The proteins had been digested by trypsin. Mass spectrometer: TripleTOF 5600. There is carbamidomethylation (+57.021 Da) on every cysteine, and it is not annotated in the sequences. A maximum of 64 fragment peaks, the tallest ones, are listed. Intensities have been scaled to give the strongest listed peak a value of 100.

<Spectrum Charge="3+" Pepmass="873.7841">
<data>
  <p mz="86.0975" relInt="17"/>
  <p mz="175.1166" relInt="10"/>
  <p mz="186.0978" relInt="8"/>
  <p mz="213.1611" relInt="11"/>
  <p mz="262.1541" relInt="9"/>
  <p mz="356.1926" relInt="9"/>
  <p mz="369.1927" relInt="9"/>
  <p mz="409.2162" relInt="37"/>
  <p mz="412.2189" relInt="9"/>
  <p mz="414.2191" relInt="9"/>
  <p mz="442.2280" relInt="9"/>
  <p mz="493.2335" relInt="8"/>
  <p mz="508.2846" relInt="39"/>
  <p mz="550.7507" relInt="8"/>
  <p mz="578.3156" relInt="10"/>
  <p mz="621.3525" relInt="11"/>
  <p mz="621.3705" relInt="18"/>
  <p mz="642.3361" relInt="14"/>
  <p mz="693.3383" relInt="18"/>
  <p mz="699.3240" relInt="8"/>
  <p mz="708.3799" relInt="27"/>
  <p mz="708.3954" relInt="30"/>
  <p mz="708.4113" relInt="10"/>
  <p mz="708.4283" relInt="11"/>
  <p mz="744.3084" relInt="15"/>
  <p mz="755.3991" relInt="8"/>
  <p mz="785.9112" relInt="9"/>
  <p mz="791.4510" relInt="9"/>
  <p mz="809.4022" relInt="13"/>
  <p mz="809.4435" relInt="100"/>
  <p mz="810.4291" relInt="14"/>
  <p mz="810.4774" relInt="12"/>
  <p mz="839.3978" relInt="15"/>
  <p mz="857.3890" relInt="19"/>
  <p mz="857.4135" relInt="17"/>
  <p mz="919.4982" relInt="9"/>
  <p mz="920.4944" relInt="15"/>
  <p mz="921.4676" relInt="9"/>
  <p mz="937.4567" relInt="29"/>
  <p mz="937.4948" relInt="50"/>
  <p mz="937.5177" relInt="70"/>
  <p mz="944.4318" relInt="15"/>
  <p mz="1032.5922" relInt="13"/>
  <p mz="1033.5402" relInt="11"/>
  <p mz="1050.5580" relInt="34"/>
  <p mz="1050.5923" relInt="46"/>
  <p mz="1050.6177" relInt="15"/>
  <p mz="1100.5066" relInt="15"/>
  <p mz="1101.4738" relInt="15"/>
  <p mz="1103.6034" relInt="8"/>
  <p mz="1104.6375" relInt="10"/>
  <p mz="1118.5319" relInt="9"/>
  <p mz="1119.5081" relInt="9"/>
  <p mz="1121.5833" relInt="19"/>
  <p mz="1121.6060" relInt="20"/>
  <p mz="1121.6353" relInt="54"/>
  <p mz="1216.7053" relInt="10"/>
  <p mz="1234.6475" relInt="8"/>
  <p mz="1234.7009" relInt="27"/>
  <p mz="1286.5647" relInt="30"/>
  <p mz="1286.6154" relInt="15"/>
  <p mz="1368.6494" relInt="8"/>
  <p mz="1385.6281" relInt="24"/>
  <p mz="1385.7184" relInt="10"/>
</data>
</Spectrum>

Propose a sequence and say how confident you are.
  GLGQECVLSSSPAVLALQTSLVFSR (confidence 99%)

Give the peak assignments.
L/I immonium at 86.0975, y(1) at 175.1166, internal-VL at 213.1611, y(2) at 262.1541, b(4) at 356.1926, y(3) at 409.2162, y(4) at 508.2846, y(5) at 621.3705, y(6) at 708.4113, y(7)-18 at 791.4510, y(7) at 809.4435, b(8)-18 at 839.3978, b(8) at 857.4135, y(8)-18 at 919.4982, y(8)-17 at 920.4944, y(8) at 937.5177, b(9) at 944.4318, y(9)-18 at 1032.5922, y(9) at 1050.5923, b(11)-18 at 1100.5066, b(11)-17 at 1101.4738, y(10)-18 at 1103.6034, b(11) at 1118.5319, y(10) at 1121.6353, y(11)-18 at 1216.7053, y(11) at 1234.7009, b(13) at 1286.6154, b(14)-17 at 1368.6494